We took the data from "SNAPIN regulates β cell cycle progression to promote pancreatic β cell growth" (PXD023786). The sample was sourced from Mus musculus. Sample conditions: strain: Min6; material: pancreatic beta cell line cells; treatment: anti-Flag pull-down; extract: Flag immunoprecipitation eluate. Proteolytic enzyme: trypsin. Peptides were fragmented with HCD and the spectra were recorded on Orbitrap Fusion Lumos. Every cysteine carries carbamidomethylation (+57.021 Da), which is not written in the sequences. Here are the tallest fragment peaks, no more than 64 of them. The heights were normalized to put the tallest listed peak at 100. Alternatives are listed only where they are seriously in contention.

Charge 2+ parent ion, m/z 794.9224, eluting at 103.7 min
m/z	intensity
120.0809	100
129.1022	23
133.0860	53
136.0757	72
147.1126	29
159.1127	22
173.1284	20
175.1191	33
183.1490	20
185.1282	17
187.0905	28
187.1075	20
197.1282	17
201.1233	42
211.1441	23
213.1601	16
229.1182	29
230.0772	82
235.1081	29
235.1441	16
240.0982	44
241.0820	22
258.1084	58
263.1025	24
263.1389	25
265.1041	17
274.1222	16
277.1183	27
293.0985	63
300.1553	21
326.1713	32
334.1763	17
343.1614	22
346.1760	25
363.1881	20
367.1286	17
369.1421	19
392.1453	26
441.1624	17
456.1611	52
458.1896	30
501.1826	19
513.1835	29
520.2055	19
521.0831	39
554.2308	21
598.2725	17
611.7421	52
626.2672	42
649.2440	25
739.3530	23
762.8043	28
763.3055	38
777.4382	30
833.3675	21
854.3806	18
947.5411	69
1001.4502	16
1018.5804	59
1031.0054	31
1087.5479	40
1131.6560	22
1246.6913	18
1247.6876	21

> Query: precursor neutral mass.
1587.830 Da, obtained as 2 × (m/z − 1.00728).

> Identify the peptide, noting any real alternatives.
DNLDLAGLTSLLSEK, 0.99

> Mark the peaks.
129.1022 (y1-H2O), 147.1126 (y1), 230.0772 (b2), 300.1553 (int. DLA), 343.1614 (b3), 363.1881 (y3), 441.1624 (b4-NH3), 458.1896 (b4), 777.4382 (y7), 947.5411 (y9), 1018.5804 (y10), 1131.6560 (y11), 1246.6913 (y12), 1247.6876 (y12 13C)